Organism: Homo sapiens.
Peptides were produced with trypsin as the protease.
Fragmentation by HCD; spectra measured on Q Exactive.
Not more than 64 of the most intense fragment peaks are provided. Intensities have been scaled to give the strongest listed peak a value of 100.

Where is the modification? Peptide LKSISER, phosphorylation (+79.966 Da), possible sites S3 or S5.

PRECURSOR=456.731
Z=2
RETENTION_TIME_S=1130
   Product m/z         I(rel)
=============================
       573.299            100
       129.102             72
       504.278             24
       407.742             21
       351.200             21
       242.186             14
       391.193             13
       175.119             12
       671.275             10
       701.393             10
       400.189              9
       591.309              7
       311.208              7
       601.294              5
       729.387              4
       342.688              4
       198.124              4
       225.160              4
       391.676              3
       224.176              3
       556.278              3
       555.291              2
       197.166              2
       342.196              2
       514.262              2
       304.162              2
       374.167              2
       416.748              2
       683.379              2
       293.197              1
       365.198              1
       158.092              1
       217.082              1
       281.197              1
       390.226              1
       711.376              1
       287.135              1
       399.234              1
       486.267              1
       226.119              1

y3 at 391.193 and y4 at 504.278 can be matched with the modification on S3, but not with it on S5. The site turns out to be S3: LKS(ph)ISER.

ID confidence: 0.99
Peaks accounted for:
- y1, 175.119
- y2, 304.162
- y3, 391.193
- y4, 504.278
- y5, 671.275
- y6 2+, 400.189
- b2, 242.186
- y1-NH3, 158.092
- y2-NH3, 287.135
- y3-NH3, 374.167
- y4-H2O, 486.267
- y5-H3PO4, 573.299
- y6-H3PO4, 701.393
- y6-H3PO4 2+, 351.200
- y6-NH3 2+, 391.676
- b2-H2O, 224.176
- b2-NH3, 225.160
- b3-H3PO4, 311.208
- p-H3PO4 2+, 407.742
- internal-SE, 217.082